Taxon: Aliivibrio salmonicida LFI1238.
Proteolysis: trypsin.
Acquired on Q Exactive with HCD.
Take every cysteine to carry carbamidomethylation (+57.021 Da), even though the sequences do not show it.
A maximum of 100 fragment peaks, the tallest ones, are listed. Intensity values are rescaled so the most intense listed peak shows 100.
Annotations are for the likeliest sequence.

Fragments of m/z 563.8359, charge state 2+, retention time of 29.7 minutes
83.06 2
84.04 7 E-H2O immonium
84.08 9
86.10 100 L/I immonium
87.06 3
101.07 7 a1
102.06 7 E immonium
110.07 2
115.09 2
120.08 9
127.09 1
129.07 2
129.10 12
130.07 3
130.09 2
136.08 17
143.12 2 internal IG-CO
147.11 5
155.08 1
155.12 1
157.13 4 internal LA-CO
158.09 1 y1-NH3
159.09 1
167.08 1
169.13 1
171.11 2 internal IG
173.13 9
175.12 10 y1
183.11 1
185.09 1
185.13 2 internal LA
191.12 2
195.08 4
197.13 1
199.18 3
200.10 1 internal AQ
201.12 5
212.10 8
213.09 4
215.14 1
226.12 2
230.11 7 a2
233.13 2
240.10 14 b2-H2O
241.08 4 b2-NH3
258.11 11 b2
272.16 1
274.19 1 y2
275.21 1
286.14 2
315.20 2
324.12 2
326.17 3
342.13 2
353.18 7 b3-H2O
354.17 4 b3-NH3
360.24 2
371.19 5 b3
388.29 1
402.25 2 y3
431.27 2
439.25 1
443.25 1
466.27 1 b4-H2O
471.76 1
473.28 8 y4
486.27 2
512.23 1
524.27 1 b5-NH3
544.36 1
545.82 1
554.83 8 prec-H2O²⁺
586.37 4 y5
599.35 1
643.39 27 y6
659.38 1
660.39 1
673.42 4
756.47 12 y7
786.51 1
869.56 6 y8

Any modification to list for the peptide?
The answer is no.

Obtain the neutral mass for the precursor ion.
Neutral mass: 1125.657 Da; formula: (m/z − 1.00728) × 2.

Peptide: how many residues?
Number of residues: 10.

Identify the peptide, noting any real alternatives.
QEIIGLAQVR, 0.99

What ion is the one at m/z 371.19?
m/z 371.19 is b3: the first 3 residues (QEI), charge 1+.

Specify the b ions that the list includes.
b2 and b3.

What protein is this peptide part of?
Translation initiation factor IF-2 (infB, B6ENE2), residues 793 to 802.

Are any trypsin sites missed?
Zero.